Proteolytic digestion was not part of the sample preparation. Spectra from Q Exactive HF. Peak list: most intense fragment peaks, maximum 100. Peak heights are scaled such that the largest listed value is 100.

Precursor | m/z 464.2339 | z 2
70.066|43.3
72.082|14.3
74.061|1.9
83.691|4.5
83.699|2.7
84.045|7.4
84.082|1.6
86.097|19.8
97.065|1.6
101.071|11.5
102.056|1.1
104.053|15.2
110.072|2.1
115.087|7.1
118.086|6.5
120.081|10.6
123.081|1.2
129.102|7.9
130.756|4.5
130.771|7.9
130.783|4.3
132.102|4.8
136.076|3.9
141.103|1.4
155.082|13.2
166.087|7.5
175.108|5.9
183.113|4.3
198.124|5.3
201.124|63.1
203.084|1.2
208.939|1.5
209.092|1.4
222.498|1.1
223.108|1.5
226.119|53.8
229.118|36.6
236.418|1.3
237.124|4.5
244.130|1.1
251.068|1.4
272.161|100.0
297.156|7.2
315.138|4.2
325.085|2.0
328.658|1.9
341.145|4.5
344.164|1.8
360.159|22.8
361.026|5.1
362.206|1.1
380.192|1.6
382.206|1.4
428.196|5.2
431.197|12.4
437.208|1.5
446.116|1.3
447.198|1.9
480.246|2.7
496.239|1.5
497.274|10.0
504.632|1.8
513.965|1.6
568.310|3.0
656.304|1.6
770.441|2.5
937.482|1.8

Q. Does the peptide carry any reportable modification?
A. No.

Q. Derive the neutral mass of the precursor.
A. The value is 926.453 Da, the product of (m/z − 1.00728) and 2.

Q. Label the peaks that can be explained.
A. 118.09 is y_1, 175.11 is y_2, 272.16 is y_3, 497.27 is y_5, 568.31 is y_6, 229.12 is b_2, 360.16 is b_3, 431.20 is b_4, 656.30 is b_6, 382.21 is y_4-H2O, 480.25 is y_5-NH3, 201.12 is a_2, 155.08 is internal-PG, 198.12 is internal-PQ-CO, 203.08 is internal-MA, 226.12 is internal-PQ, 297.16 is internal-APQ, 380.19 is internal-PQPG, 428.20 is internal-MAPQ, 70.07 is imm(P), 72.08 is imm(V), 84.05 is imm(Q-NH3), 86.10 is imm(L/I), 101.07 is imm(Q), 104.05 is imm(M)

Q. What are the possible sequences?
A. DLMAPQPGV 0.99

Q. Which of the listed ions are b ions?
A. b2, b3, b4 and b6.

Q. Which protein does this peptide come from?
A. Mitochondrial import receptor subunit TOM6 homolog (TOMM6, Q96B49), residues 66 to 74.